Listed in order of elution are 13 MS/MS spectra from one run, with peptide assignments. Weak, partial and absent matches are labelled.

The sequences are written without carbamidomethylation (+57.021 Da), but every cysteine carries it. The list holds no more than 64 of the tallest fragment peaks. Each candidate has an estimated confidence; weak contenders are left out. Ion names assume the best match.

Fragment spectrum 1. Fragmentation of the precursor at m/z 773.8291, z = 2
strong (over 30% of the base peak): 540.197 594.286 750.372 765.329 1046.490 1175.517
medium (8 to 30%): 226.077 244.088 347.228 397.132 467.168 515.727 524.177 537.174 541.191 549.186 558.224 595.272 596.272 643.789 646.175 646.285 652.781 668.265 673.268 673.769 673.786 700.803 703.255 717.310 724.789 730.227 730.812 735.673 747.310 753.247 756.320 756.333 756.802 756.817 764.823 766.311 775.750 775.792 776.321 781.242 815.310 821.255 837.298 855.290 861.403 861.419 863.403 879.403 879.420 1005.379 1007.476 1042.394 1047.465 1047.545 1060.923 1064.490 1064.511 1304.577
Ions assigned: {"y3 +LSK": 347.23, "y5 +SC": 594.29, "y7 +GV": 750.37, "y8 +E": 879.42, "y9 +Q": 1007.48, "y10 +G": 1064.51, "b2 +NE(-h2o)": 226.08, "b5 +EQG": 540.20, "b6 +Q": 668.27, "y8-H2O": 861.42, "y10-H2O": 1046.49, "y10-NH3": 1047.47, "y11-NH3": 1175.52, "y12-NH3": 1304.58, "y12-NH3^2+": 652.78, "b8-NH3": 837.30, "p-H2O^2+": 764.82, "p-NH3^2+": 765.33}
Ranked matches:
1. NE(-h2o)EQGQEGVSCLSK (very low)
2. NEE(-h2o)QGQEGVSCLSK (very low)
Localization is not certain.

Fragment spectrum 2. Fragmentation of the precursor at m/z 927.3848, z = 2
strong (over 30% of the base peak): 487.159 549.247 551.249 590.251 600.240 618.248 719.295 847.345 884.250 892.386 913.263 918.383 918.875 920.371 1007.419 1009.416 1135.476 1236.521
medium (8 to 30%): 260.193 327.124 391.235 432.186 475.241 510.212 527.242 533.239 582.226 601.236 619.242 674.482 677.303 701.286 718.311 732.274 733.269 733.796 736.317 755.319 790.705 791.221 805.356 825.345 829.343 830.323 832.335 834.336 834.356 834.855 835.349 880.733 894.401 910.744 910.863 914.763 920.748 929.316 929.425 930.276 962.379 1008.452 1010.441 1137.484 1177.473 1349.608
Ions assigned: {"y2 +LK": 260.19, "y8": 1007.42, "y9 +Q": 1135.48, "y10 +T": 1236.52, "y11 +I": 1349.61, "y12^2+ +C": 755.32, "y14^2+ +GT": 834.36, "b6": 618.25, "b7 +T": 719.30, "b8 +Q": 847.35, "y4-H2O": 549.25, "y7-H2O": 892.39, "y14-H2O^2+": 825.35, "b4-H2O": 327.12, "b5-H2O": 487.16, "b6-H2O": 600.24, "b7-H2O": 701.29, "b8-H2O": 829.34, "b8-NH3": 830.32, "a6": 590.25, "p-H2O^2+": 918.38, "p-NH3^2+": 918.88, "internal GTCI": 432.19, "y14^2+ iso1": 834.86, "y14^2+ iso2": 835.35}
Ranked matches:
1. GEGTCITQN(-nh3)SQQCM(ox)LK (very low)
2. GEGTCITQNSQ(-nh3)QCM(ox)LK (very low)
Localization is not certain.

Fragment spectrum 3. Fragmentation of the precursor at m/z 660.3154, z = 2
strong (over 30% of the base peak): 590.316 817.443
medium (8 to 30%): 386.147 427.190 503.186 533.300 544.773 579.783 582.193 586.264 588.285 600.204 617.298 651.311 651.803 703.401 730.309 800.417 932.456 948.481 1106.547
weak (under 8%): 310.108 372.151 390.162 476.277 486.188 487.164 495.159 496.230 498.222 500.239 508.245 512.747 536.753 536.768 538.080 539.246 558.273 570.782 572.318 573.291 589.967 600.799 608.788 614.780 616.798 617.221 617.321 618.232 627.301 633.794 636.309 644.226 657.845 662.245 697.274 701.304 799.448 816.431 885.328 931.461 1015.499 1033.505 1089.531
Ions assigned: {"y4": 476.28, "y5 +G": 533.30, "y6 +G": 590.32, "y7 +L": 703.40, "y8 +N": 817.44, "y9 +M": 948.48, "y11 +GT": 1106.55, "y12^2+ +S(-h2o)": 588.29, "y13^2+ +G": 616.80, "b6": 503.19, "b7 +N": 617.22, "b8 +L": 730.31, "y6-NH3": 573.29, "y8-NH3": 800.42, "y9-NH3": 931.46, "y11-NH3": 1089.53, "y11-H2O^2+": 544.77, "b7-NH3": 600.20, "p-H2O^2+": 651.31, "p-NH3^2+": 651.80, "y13^2+ iso1": 617.30}
Ranked matches:
1. SGS(-h2o)GTMNLGGSLTR (low)
2. SGSGT(-h2o)MNLGGSLTR (very low)
3. S(-h2o)GSGTMNLGGSLTR (very low)
Localization is not certain.

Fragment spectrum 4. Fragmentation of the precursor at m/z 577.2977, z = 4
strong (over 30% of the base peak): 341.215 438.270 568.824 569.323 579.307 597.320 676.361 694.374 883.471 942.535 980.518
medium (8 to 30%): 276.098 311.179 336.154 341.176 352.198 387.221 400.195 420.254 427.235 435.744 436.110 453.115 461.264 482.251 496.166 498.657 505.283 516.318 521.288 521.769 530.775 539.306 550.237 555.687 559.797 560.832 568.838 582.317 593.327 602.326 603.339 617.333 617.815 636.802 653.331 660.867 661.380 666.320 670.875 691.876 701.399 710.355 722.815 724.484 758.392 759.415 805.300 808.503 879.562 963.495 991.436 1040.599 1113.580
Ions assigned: {"y3 +PPK": 341.22, "y4 +P": 438.27, "y11^2+": 617.82, "y14^2+ +PPS": 758.39, "b5": 597.32, "b6 +P": 694.37, "y9-H3PO4": 942.54, "y11-H3PO4^2+": 568.84, "y13-H3PO4^2+": 660.87, "b4-H2O": 482.25, "b5-H2O": 579.31, "b6-H2O": 676.36, "b8-H2O^2+": 435.74, "a5": 569.32}
Ranked matches:
1. EEIKPPPPPSPPPRPAT(ph)PPPK (low)
2. EEIKPPPPPS(ph)PPPRPATPPPK (very low)
Localization is not certain.

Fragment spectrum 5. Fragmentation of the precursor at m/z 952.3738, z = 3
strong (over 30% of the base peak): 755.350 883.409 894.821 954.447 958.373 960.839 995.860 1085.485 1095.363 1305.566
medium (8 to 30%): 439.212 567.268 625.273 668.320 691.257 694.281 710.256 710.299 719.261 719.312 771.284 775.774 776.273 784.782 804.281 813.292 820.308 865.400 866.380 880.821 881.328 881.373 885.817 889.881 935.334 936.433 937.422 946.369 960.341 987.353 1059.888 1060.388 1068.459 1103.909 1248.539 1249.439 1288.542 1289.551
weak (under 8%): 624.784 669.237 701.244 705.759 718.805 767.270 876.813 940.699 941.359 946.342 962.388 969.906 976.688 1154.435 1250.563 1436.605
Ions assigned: no assignments
Ranked matches: no confident match

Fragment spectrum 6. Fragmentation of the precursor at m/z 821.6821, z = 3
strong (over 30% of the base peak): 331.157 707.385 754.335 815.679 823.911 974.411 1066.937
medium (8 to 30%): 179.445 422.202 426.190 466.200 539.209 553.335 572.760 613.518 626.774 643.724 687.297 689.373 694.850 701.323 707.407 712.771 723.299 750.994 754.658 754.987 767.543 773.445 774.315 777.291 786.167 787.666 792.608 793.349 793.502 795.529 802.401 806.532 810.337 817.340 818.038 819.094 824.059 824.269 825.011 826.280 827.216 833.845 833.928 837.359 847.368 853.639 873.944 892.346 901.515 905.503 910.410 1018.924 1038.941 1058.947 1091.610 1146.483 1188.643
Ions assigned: {"y4": 422.20, "y12^2+": 701.32, "y18^2+": 1066.94, "b3 +SDK": 331.16, "b7": 774.32, "b12^2+": 712.77, "b13^2+ +E": 777.29, "b14^2+ +L": 833.85, "p-H2O^3+": 815.68}
Ranked matches:
1. SDKGEEQCQD(-h2o)HQELDFISGMK (very low)

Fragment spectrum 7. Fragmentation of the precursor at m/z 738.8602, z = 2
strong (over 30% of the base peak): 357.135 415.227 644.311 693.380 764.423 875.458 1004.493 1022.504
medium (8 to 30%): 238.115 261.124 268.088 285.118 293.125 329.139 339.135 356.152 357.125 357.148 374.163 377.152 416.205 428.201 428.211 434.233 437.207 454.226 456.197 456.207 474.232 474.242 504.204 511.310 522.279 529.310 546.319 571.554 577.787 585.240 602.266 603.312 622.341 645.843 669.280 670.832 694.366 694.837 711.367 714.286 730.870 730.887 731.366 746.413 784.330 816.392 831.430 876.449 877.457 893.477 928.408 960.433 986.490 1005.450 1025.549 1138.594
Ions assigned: {"y5": 546.32, "y6 +F": 693.38, "y7 +A": 764.42, "y8 +E(-h2o)": 875.46, "y9 +E": 1004.49, "b4": 374.16, "b6 +VE": 602.27, "b8 +E(-h2o)A": 784.33, "y4-H2O": 415.23, "y4-NH3": 416.21, "y7-H2O": 746.41, "y9-H2O": 986.49, "y12-NH3^2+": 644.31, "b4-H2O": 356.15, "b4-NH3": 357.14, "b5-NH3": 456.21, "b6-NH3": 585.24}
Ranked matches:
1. TASNVEE(-h2o)AFINTAK (very low)

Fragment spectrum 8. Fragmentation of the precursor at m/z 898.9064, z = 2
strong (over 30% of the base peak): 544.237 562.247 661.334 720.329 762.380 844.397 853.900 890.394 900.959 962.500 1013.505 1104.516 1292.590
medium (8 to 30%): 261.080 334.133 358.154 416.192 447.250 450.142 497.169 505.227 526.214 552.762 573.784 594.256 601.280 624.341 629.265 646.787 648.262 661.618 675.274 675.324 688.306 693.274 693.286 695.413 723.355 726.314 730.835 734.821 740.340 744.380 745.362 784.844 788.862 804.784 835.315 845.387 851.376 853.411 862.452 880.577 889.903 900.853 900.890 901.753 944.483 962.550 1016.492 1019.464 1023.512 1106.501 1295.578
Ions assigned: {"y6": 661.33, "y7 +T": 762.38, "y9 +T(-h2o)V": 944.48, "y10 +C": 1104.52, "y10^2+": 552.76, "y12 +GM": 1292.59, "y12^2+": 646.79, "y13^2+ +F": 720.33, "y14^2+ +E": 784.84, "b3 +EVE": 358.15, "b4 +F": 505.23, "b5 +G": 562.25, "b6 +M": 693.29, "y7-H2O": 744.38, "y7-NH3": 745.36, "b5-H2O": 544.24, "b6-H2O": 675.27, "b7-H2O": 835.32, "p-H2O^2+": 889.90, "p-NH3^2+": 890.39, "internal EFG": 334.13}
Ranked matches:
1. EVEFGMCT(-h2o)VTCGIGVR (fairly high)

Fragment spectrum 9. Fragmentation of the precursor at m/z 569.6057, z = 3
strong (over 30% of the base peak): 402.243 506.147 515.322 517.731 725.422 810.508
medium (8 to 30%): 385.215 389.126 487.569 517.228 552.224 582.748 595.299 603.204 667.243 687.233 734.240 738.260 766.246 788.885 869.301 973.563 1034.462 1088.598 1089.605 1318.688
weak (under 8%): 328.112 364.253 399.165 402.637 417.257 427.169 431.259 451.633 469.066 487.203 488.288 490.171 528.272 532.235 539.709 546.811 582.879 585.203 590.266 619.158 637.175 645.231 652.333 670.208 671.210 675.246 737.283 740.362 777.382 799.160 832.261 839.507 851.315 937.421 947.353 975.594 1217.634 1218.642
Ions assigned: {"y3 +LNR": 402.24, "y4 +I": 515.32, "y7 +LS(-h2o)L": 810.51, "y8 +Y": 973.56, "y9 +D": 1088.60, "y10 +E": 1217.63, "y11 +T": 1318.69, "b3 +MPC": 389.13, "b4 +T": 490.17, "b6 +ED": 734.24, "y3-NH3": 385.22, "internal CTED": 506.15, "internal PCTED": 603.20, "y9 iso1": 1089.61, "y10 iso1": 1218.64}
Ranked matches:
1. MPCTEDYLS(-h2o)LILNR (fairly high)

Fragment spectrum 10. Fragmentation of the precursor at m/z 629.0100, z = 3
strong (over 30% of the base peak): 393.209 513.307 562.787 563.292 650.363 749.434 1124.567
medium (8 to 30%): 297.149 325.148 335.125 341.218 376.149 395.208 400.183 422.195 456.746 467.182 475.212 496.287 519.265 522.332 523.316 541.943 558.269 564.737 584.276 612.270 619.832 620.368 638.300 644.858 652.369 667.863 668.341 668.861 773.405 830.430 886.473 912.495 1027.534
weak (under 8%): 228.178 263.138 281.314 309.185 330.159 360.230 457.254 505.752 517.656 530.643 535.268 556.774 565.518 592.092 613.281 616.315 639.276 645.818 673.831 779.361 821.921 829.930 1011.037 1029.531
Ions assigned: {"y4": 513.31, "y5 +H": 650.36, "y6 +V": 749.43, "y7 +Y": 912.50, "y7^2+": 456.75, "y8 +D": 1027.53, "y9 +P": 1124.57, "y9^2+": 562.79, "y11^2+ +PL": 667.86, "y14^2+ +NN(-nh3)L": 829.93, "y15^2+ +L": 886.47, "b3 +LLN": 341.22, "y4-NH3": 496.29, "y8-NH3^2+": 505.75, "internal LNN(-nh3)": 325.15, "internal PDY": 376.15, "internal PDYV": 475.21, "internal PDYVH": 612.27, "y9^2+ iso1": 563.29}
Ranked matches:
1. LLNN(-nh3)LPLPDYVHPQLR (low)
2. LLN(-nh3)NLPLPDYVHPQLR (very low)
Localization is not certain.

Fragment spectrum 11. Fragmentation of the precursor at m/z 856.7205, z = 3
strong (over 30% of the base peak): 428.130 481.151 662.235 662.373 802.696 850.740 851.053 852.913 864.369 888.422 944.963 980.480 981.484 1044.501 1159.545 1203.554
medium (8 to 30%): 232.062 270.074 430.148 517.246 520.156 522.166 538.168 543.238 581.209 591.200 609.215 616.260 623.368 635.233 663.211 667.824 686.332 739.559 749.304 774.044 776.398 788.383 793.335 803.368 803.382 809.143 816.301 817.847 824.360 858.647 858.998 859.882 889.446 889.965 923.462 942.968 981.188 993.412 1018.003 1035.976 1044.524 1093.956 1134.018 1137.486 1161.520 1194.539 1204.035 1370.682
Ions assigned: {"y6": 776.40, "y14^2+": 788.38, "y15^2+ +E": 852.91, "y16^2+ +A": 888.42, "y17^2+ +L": 944.96, "y18^2+ +A": 980.48, "y20^2+ +GA": 1044.52, "y22^2+ +N(deam)D": 1159.55, "b4": 481.15, "b5 +G": 538.17, "b6 +A": 609.22, "b8 +AL": 793.34, "b9 +A": 864.37, "b10 +E": 993.41, "y23-NH3^2+": 1194.54, "b5-H2O": 520.16, "b6-H2O": 591.20, "b7-H2O": 662.24, "b7-NH3": 663.21, "p-H2O^3+": 850.74, "p-NH3^3+": 851.05}
Ranked matches:
1. YSN(deam)DGAALAELEEQAASADKPNFR (fairly high)

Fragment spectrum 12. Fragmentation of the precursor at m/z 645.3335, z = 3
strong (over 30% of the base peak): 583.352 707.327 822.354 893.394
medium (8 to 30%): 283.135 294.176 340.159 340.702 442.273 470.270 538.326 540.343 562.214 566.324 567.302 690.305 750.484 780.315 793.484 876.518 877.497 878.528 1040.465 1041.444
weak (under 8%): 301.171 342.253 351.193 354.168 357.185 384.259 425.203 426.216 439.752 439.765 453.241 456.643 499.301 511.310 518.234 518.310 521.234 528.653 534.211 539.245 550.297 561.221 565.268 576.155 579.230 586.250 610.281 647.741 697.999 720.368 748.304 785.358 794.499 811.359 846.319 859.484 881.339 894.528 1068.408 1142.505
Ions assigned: {"y4": 539.25, "y5 +A": 610.28, "y6 +P": 707.33, "y6^2+": 354.17, "y7 +D": 822.35, "y8 +A": 893.39, "y9 +F": 1040.47, "b3 +(carb)-KQG": 357.19, "b4 +L": 470.27, "b5 +L": 583.35, "b6^2+ +P": 340.70, "b7 +L": 793.48, "b8 +T": 894.53, "y4-H2O": 521.23, "y6-NH3": 690.31, "b2-NH3": 283.14, "b3-NH3": 340.16, "b4-NH3": 453.24, "b5-NH3": 566.32, "b8-H2O": 876.52, "b8-NH3": 877.50, "a4": 442.27}
Ranked matches:
1. (carb)-KQGLLPLTFADPADYNK (medium)
2. K(carb)QGLLPLTFADPADYNK (very low)
Localization is not certain.

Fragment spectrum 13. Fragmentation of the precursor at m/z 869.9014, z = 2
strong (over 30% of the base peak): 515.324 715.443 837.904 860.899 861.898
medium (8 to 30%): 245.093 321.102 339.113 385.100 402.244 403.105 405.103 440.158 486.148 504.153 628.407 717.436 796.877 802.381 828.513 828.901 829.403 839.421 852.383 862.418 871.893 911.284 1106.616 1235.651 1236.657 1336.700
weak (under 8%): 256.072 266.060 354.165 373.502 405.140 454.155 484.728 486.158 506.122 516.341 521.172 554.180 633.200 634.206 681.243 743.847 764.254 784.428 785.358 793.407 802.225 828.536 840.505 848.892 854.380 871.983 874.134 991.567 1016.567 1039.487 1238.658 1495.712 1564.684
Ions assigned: {"y3 +LNR": 402.24, "y4 +I": 515.32, "y5 +L": 628.41, "y6 +S": 715.44, "y7 +L": 828.54, "y8 +Y": 991.57, "y9 +D": 1106.62, "y10 +E": 1235.65, "b4": 504.15, "b5 +E": 633.20, "b7 +DY": 911.28, "b13": 1564.68, "b4-CH4SO": 440.16, "b4-H2O": 486.15, "a2": 245.09, "p-CH4SO^2+": 837.90, "p-H2O^2+": 860.90, "y10 iso1": 1236.66}
Ranked matches:
1. (fo)-M(ox)PCAEDYLSLILNR (medium)

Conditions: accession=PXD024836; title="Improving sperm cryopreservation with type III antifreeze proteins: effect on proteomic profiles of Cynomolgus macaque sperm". Recorded for this sample: organism: Macaca fascicularis; material: sperm. Enzyme used for proteolysis: trypsin. The instrument was timsTOF Pro.